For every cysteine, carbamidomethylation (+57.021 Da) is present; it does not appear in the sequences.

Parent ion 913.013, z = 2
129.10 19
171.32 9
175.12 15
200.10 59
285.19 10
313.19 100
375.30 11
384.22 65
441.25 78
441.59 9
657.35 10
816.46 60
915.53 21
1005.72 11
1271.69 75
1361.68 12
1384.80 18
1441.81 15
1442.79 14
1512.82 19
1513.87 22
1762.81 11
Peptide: (carb)-GVLAGINELVGEDKVLR
Confidence: 90%
Modifications: carbamylation on the N-terminus
Molecular formula: C79H137N23O26
Calculated mass: 1824.0105 Da
Matched intensity: 79%
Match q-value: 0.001
From protein: Zinc-ribbon domain-containing protein (NVIE_018880, A0A060HRI8)
Observed mass: 1824.011 Da
Order not fixed by the main ion series: G1-V2, N7-L9, G11-L16
Fragment assignments: 175.12 [y1] | 200.10 [b2] | 313.19 [b3] | 384.22 [b4] | 441.25 [b5] | 816.46 [y7] | 915.53 [y8] | 1271.69 [y11] | 1384.80 [y12] | 1441.81 [y13] | 1512.82 [y14]

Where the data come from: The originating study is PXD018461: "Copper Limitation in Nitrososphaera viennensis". Source species: Nitrososphaera viennensis EN76. Sample conditions: strain: EN76; material: cells; treatment: copper limitation (TETA chelator); time: 13 days; extract: TRIzol protein extract. Protease for the digest: trypsin. Spectrometer: Q Exactive Plus. The software merged each recognised isotope cluster into one peak at charge 1.